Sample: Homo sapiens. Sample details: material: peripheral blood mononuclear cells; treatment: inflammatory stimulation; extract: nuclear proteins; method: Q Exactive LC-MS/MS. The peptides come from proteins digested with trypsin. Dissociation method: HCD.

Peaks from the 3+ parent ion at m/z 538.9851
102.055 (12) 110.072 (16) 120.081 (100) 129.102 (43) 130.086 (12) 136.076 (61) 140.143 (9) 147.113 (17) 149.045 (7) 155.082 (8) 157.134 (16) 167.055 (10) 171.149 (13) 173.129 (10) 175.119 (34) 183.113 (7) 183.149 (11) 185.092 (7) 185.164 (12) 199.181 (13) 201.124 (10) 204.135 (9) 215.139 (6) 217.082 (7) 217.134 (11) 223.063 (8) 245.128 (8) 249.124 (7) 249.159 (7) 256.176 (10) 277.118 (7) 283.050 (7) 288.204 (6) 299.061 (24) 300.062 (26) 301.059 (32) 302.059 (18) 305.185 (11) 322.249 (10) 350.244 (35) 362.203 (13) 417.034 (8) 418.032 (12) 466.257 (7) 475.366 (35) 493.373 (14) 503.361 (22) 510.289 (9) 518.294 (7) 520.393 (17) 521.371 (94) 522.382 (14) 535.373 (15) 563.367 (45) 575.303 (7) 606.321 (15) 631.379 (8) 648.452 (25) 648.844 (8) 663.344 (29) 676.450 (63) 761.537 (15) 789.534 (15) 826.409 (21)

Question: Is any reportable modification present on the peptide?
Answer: The answer is no.

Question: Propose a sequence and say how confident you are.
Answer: RVPPLLIYGPFGTGK (prob. 99%)

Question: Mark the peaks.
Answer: 147.113 -> y1, 204.135 -> y2, 305.185 -> y3, 362.203 -> y4, 606.321 -> y6, 663.344 -> y7, 826.409 -> y8, 256.176 -> b2, 563.367 -> b5, 676.450 -> b6, 789.534 -> b7, 129.102 -> y1-H2O, 130.086 -> y1-NH3, 120.081 -> b2-NH3++, 217.134 -> b4-NH3++, 535.373 -> a5, 648.452 -> a6, 761.537 -> a7, 136.076 -> Imm-Y

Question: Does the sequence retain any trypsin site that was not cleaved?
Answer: Missed sites: 1, after R1.

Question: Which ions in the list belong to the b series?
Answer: b2, b5, b6 and b7.

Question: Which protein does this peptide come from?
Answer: 3'-5' exoribonuclease HELZ2 (HELZ2, Q9BYK8), residues 783 to 797.

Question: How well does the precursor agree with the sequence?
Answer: By calculation the m/z is 538.9837, which means an error of +2.5 ppm.